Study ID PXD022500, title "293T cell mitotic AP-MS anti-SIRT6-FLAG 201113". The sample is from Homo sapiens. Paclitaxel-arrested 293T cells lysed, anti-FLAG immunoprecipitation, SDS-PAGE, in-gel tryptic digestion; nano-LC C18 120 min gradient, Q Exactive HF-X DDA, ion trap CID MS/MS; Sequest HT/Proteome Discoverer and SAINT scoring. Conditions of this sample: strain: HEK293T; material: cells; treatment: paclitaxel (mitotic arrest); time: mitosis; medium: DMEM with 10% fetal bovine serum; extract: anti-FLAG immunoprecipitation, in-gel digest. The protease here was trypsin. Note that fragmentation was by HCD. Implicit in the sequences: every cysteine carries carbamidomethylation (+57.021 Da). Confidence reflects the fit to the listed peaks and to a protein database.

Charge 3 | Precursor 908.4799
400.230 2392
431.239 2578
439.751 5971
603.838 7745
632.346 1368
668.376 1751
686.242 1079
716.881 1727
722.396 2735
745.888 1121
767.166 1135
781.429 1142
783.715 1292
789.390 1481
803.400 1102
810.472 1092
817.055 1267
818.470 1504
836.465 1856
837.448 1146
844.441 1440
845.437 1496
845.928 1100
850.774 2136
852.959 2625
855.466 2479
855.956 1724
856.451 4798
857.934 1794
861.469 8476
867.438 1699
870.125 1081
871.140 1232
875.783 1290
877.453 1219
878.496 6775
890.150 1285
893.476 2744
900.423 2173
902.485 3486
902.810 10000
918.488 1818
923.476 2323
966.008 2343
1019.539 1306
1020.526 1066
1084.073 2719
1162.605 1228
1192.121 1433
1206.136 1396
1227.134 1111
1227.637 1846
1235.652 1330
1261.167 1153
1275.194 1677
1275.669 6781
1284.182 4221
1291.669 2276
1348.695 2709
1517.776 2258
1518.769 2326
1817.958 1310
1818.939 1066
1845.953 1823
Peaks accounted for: parent-NH3+++ 902.810, y7-NH3 861.469, y10++ 603.838, y7 878.496, y7++ 439.751, parent-H2O+++ 902.485, y7-NH3++ 431.239, y3 400.230, b13 isotope 1518.769, b16++ 923.476, b11 1291.669, b13 1517.776, b16 1845.953, b15-H2O++ 857.934, y12++ 716.881, b20++ 1162.605, y6 781.429, b18++ 1020.526
Likeliest peptide: VPASQPRPESK(+114.03)PESQIPPQRPQR [30%]; anything else [70%]